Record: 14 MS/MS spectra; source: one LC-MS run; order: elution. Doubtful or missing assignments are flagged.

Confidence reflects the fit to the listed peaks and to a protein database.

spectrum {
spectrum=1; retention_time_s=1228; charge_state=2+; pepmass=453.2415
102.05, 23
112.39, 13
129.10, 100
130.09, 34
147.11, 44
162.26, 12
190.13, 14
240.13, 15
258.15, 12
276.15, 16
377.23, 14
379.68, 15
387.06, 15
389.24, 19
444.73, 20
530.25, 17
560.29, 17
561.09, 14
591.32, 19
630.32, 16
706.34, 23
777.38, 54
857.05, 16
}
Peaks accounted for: {"imm(E)": 102.05, "y1-H2O+": 129.10, "y1-NH3+": 130.09, "y1+": 147.11, "y2-H2O+": 258.15, "y2+": 276.15, "y3+": 389.24, "parent-NH3++": 444.73, "y5+": 591.32, "b6+": 630.32, "y6+": 706.34, "y7+": 777.38}
Assignment: KADAMLEK
Conf.: fairly confident
Other possibilities: KAADMLEK (doubtful)
Molecular formula: C38H68N10O13S
Explained intensity: 70%
Bond coverage: 6 of 7

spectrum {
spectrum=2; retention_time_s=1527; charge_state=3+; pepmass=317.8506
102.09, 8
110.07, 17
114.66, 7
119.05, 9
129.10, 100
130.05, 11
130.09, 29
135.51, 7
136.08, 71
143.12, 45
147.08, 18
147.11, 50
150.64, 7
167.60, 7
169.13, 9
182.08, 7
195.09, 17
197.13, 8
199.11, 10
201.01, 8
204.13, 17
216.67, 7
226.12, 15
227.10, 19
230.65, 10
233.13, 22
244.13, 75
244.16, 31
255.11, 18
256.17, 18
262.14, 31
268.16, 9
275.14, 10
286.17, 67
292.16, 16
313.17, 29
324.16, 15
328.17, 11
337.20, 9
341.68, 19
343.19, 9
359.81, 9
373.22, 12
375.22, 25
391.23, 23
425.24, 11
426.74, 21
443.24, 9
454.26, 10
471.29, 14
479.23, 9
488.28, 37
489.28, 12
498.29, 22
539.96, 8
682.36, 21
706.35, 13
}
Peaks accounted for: {"imm(H)": 110.07, "a2+": 129.10, "y1-NH3+": 130.09, "y1+": 147.11, "y2+": 204.13, "y6++": 313.17, "y7++": 341.68, "y9++": 426.74, "y5+": 488.28, "y7+": 682.36}
Assignment: VGLGHGNLGK
Conf.: fairly confident
Other possibilities: none close
Molecular formula: C41H70N14O12
Explained intensity: 30%
Bond coverage: 6 of 9

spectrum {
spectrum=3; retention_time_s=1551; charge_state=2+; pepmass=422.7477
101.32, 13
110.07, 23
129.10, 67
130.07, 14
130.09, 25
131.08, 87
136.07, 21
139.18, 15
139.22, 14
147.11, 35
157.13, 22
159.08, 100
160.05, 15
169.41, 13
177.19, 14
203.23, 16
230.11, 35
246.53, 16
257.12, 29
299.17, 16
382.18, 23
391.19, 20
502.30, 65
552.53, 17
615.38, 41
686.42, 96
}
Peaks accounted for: {"y1-H2O+": 129.10, "y1-NH3+": 130.09, "a2+": 131.08, "y1+": 147.11, "b2+": 159.08, "b3+": 230.11, "GQA internal": 257.12, "LGQ internal": 299.17, "y5+": 502.30, "y6+": 615.38, "y7+": 686.42}
Assignment: SAALGQAVK
Conf.: fairly confident
Other possibilities: none close
Molecular formula: C36H65N11O12
Explained intensity: 70%
Bond coverage: 4 of 8

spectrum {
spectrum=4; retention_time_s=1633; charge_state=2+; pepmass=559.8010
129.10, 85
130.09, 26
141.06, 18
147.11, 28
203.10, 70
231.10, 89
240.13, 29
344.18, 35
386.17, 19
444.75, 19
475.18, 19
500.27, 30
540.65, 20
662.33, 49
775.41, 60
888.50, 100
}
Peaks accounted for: {"y1-H2O+": 129.10, "y1-NH3+": 130.09, "y1+": 147.11, "a2+": 203.10, "b2+": 231.10, "b3+": 344.18, "y7++": 444.75, "y8-H2O++": 500.27, "y5+": 662.33, "y6+": 775.41, "y7+": 888.50}
Assignment: TELLKEEEK
Conf.: fairly confident
Other possibilities: none close
Molecular formula: C48H83N11O19
Explained intensity: 85%
Bond coverage: 4 of 8

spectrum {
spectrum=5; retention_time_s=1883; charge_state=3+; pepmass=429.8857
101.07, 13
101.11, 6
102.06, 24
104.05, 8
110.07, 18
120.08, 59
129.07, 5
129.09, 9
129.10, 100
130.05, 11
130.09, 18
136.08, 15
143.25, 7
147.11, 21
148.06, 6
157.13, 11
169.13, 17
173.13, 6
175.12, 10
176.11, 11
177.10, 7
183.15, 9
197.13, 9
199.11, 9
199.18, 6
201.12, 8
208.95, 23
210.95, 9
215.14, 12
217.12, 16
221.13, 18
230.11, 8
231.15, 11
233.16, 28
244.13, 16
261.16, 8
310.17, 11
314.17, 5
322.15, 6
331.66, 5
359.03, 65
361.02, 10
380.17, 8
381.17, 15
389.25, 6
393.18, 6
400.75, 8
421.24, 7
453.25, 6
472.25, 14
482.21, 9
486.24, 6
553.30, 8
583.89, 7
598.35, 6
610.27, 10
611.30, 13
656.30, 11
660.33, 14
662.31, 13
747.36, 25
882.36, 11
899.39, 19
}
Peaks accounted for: {"a1+": 101.11, "imm(E)": 102.06, "imm(F)": 120.08, "y1-H2O+": 129.10, "y1-NH3+": 130.09, "imm(Y)": 136.08, "y1+": 147.11, "y2+": 310.17, "b3+": 389.25, "y3-NH3+": 421.24, "y4+": 553.30, "y5+": 656.30, "y7-NH3+": 882.36, "y7+": 899.39}
Assignment: KFIENCDKYK
Conf.: fairly confident
Other possibilities: none close

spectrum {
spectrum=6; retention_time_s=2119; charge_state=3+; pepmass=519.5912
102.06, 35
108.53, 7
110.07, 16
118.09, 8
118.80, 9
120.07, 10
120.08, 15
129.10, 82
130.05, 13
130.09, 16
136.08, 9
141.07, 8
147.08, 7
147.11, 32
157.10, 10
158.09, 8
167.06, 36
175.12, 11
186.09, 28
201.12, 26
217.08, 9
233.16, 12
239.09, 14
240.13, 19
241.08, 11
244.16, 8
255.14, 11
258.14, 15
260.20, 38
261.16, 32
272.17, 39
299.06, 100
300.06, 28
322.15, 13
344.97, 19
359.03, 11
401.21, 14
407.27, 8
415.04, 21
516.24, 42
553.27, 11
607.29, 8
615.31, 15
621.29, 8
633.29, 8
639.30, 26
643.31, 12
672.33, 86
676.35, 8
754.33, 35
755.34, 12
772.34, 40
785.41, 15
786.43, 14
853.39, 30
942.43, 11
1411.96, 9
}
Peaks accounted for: -
Assignment: no reliable match

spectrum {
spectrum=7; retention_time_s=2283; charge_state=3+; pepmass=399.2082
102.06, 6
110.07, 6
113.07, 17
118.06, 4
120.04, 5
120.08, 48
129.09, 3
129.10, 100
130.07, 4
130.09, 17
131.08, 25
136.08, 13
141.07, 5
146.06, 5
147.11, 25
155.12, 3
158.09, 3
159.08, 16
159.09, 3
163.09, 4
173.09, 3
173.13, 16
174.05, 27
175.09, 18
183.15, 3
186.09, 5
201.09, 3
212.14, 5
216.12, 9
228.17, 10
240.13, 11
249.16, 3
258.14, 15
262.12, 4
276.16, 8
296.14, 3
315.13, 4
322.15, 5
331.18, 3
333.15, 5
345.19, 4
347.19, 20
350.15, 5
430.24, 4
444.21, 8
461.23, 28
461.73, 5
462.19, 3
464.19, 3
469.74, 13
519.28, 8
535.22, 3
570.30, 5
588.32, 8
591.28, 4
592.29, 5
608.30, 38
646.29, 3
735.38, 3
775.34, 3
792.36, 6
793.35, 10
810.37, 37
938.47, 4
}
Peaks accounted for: {"imm(E)": 102.06, "imm(F)": 120.08, "y1-H2O+": 129.10, "y1-NH3+": 130.09, "a2+": 131.08, "b2-H2O+": 141.07, "y1+": 147.11, "b2+": 159.08, "imm(W)": 159.09, "y3-H2O++": 173.09, "VK internal": 228.17, "b3-H2O+": 240.13, "b3+": 258.14, "FN internal": 262.12, "y2+": 276.16, "y7++": 469.74, "y8++": 519.28, "y6-H2O+": 792.36, "y6-NH3+": 793.35, "y6+": 810.37, "y7+": 938.47}
Assignment: GTVKWFNSEK
Conf.: leaning
Other possibilities: none close

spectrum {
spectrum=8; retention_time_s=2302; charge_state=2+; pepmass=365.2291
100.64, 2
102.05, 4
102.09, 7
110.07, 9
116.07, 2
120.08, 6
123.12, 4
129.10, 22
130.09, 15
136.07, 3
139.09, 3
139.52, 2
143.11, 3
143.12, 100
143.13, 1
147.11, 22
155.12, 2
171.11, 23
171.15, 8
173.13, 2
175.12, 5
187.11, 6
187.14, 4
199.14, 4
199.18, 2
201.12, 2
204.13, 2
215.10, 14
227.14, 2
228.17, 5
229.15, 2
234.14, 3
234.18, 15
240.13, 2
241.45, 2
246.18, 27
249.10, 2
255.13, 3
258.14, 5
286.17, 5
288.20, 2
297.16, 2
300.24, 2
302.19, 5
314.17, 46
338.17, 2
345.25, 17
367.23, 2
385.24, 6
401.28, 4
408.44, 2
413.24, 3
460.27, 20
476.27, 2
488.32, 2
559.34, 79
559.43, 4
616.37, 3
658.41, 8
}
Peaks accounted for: {"y1-H2O+": 129.10, "y1-NH3+": 130.09, "a2+": 143.12, "y1+": 147.11, "b2+": 171.11, "VV-CO internal": 171.15, "VD-CO internal": 187.11, "VV internal": 199.14, "VD internal": 215.10, "y2-H2O+": 228.17, "y2-NH3+": 229.15, "y2+": 246.18, "VVD internal": 314.17, "y3+": 345.25, "VVDV internal": 413.24, "y4+": 460.27, "y5+": 559.34, "y6+": 658.41}
Assignment: AVVDVVK
Conf.: confident
Other possibilities: none close
Molecular formula: C33H60N8O10
Explained intensity: 75%
Bond coverage: 6 of 6

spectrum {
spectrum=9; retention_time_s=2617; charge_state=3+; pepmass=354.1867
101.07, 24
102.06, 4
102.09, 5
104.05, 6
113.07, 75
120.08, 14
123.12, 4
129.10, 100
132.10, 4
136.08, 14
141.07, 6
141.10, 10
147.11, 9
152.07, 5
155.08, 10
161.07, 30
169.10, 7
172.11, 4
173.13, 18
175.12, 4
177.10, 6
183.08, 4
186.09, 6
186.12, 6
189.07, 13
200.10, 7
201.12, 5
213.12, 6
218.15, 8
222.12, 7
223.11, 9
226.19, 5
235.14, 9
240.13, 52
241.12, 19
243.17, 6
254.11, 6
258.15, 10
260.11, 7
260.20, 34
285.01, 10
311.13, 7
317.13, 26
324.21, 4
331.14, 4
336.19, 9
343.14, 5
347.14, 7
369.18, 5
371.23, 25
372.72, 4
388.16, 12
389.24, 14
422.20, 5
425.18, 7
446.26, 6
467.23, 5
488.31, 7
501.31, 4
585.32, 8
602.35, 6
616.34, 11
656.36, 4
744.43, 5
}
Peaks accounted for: {"imm(Q)": 101.07, "imm(E)": 102.06, "imm(M)": 104.05, "y1+": 132.10, "a2+": 161.07, "b2+": 189.07, "y2-NH3+": 243.17, "y2+": 260.20, "b3+": 317.13, "MQA internal": 331.14, "y3-H2O+": 371.23, "y7++": 372.72, "b4+": 388.16, "y3+": 389.24, "y4+": 488.31, "y5-NH3+": 585.32, "y5+": 602.35, "y6-NH3+": 656.36, "y7+": 744.43}
Assignment: GMQAANVEKL
Conf.: confident
Other possibilities: none close
Molecular formula: C44H77N13O15S
Explained intensity: 31%
Bond coverage: 8 of 9

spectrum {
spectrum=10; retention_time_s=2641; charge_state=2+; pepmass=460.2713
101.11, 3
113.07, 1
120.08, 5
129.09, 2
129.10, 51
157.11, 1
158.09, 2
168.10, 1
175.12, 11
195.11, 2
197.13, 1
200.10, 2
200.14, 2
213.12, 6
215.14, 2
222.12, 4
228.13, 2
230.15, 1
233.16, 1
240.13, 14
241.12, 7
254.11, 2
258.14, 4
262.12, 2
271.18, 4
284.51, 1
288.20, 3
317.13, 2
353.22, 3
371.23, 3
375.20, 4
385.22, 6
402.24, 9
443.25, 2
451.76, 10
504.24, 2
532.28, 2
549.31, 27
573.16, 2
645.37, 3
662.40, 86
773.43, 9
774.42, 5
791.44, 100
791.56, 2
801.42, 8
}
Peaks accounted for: {"a1+": 101.11, "imm(F)": 120.08, "y1-NH3+": 158.09, "y1+": 175.12, "NL-CO internal": 200.14, "NL internal": 228.13, "a2+": 230.15, "b2-H2O+": 240.13, "b2-NH3+": 241.12, "b2+": 258.14, "FN internal": 262.12, "y2-NH3+": 271.18, "y2+": 288.20, "b3-H2O+": 353.22, "b3+": 371.23, "LFN internal": 375.20, "y3-NH3+": 385.22, "y3+": 402.24, "parent-NH3++": 451.76, "y4+": 549.31, "y5-NH3+": 645.37, "y5+": 662.40, "y6-H2O+": 773.43, "y6+": 791.44}
Assignment: KELFNLR
Conf.: confident
Other possibilities: none close
Molecular formula: C42H70N12O11
Explained intensity: 76%
Bond coverage: 6 of 6

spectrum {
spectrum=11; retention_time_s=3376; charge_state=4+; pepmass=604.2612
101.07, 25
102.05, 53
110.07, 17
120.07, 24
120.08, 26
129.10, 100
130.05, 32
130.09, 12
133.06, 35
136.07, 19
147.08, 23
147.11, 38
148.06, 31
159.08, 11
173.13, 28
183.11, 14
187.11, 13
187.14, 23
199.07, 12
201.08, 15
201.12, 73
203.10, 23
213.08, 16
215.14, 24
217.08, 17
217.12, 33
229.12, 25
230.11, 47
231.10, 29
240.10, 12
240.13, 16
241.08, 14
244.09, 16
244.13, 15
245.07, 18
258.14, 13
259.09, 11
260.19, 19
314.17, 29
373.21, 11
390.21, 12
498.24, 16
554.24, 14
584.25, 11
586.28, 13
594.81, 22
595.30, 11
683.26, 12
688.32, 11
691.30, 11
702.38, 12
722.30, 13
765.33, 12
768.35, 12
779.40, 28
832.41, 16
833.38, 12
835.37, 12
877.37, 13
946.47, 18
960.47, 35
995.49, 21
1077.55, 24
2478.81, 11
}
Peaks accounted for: -
Assignment: unassigned

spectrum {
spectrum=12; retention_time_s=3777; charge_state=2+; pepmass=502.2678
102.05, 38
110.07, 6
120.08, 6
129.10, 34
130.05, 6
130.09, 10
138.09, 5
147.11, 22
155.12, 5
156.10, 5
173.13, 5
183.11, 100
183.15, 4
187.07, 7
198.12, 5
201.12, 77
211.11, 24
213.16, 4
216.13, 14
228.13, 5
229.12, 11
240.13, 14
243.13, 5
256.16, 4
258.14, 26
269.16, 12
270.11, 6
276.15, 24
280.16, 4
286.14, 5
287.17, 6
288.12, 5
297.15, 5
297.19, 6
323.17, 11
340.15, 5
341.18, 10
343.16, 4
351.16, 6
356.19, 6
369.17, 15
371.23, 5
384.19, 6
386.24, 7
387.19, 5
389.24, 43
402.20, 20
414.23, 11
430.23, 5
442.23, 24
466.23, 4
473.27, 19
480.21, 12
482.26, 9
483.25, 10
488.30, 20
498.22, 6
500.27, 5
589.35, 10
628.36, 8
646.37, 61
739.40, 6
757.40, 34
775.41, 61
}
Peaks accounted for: {"a1+": 102.05, "y1-H2O+": 129.10, "y1-NH3+": 130.09, "y1+": 147.11, "GE internal": 187.07, "a2+": 201.12, "b2-H2O+": 211.11, "VI internal": 213.16, "b2+": 229.12, "IE internal": 243.13, "y2-H2O+": 258.14, "TGE-H2O internal": 270.11, "y2+": 276.15, "GEV internal": 286.14, "TGE internal": 288.12, "b4-H2O+": 369.17, "y3-H2O+": 371.23, "b4+": 387.19, "y3+": 389.24, "y4+": 488.30, "b5-H2O+": 498.22, "y7-H2O+": 757.40, "y7+": 775.41}
Assignment: EVTGEVIEK
Conf.: fairly confident
Other possibilities: none close
Molecular formula: C43H74N10O17
Explained intensity: 51%
Bond coverage: 6 of 8

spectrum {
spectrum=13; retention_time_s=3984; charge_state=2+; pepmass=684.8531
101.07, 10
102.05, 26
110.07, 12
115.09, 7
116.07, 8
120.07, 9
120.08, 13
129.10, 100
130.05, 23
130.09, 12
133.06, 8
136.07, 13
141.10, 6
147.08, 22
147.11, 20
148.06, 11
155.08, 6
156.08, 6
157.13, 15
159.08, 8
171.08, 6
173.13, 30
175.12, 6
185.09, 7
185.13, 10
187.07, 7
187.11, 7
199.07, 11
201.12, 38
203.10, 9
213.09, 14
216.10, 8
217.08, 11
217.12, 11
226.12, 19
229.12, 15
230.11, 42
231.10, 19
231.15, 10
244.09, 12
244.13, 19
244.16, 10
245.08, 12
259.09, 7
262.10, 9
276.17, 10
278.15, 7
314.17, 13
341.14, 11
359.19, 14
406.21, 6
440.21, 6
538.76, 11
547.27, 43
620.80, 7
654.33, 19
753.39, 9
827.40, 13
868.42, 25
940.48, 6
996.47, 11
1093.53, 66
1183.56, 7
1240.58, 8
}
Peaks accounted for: {"imm(Q)": 101.07, "imm(F)": 120.08, "y1-H2O+": 129.10, "y1-NH3+": 130.09, "y1+": 147.11, "b2+": 276.17, "y2+": 278.15, "PQD internal": 341.14, "y4+": 406.21, "PQDV internal": 440.21, "y10-NH3++": 538.76, "y10++": 547.27, "y11++": 620.80, "y6+": 654.33, "y7+": 753.39, "y8+": 868.42, "y9+": 996.47, "y10+": 1093.53, "y11+": 1240.58}
Assignment: KFPQDVTFGAMK
Conf.: confident
Other possibilities: none close
Molecular formula: C63H97N15O17S
Explained intensity: 40%
Bond coverage: 9 of 11

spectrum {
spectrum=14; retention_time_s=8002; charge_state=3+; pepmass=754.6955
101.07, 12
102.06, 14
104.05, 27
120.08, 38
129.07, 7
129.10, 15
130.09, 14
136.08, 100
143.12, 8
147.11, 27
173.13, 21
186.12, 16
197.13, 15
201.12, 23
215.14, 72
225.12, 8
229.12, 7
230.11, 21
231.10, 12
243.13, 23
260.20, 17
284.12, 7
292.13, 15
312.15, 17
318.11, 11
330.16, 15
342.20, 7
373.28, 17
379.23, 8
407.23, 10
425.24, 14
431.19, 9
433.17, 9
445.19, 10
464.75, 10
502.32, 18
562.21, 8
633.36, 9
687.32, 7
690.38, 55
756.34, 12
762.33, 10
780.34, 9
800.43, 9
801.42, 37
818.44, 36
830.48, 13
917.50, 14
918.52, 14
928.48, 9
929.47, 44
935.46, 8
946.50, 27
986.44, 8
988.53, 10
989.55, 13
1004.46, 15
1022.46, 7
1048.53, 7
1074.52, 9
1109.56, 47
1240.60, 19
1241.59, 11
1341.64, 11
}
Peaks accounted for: {"imm(Q)": 101.07, "a1+": 102.06, "imm(M)": 104.05, "imm(F)": 120.08, "y1-H2O+": 129.10, "y1-NH3+": 130.09, "imm(Y)": 136.08, "y1+": 147.11, "IS-CO internal": 173.13, "IS internal": 201.12, "a2+": 215.14, "b2-H2O+": 225.12, "b2+": 243.13, "y2+": 260.20, "YQ internal": 292.13, "b3-H2O+": 312.15, "GME internal": 318.11, "b3+": 330.16, "y3+": 373.28, "b4-H2O+": 425.24, "GMEL internal": 431.19, "SLED internal": 445.19, "y8-H2O++": 464.75, "y4+": 502.32, "y5+": 633.36, "b6+": 687.32, "y6+": 690.38, "b7-H2O+": 756.34, "y7-H2O+": 800.43, "y7-NH3+": 801.42, "y7+": 818.44, "y8-H2O+": 928.48, "y8-NH3+": 929.47, "y8+": 946.50, "b9-H2O+": 1004.46, "b9+": 1022.46, "y9+": 1109.56, "y10+": 1240.60, "y11+": 1341.64}
Assignment: EISLEDSFTMYQQGMELLK
Conf.: confident
Other possibilities: none close
Molecular formula: C99H156N22O34S2
Explained intensity: 78%
Bond coverage: 14 of 18

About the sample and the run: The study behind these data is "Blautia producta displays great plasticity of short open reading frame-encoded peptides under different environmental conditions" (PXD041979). Species of origin: Blautia producta ATCC 27340 = DSM 2950. These conditions combined YCFA or BHI medium, different pH values and supplements (yeast extract, short-chain fatty acids or LPS). Full proteomes and low-molecular-weight fractions (after acidic or basic depletion of large proteins) were analysed by bottom-up proteomics, and two conditions were also analysed by top-down proteomics. Recorded for this sample: strain: DSM 2950; genome: CP039126; material: cells; time: exponential phase; medium: YCFA; extract: low-molecular-weight fraction, basic depletion (ACN/TEAB). Proteolytic enzyme: trypsin. These are HCD spectra.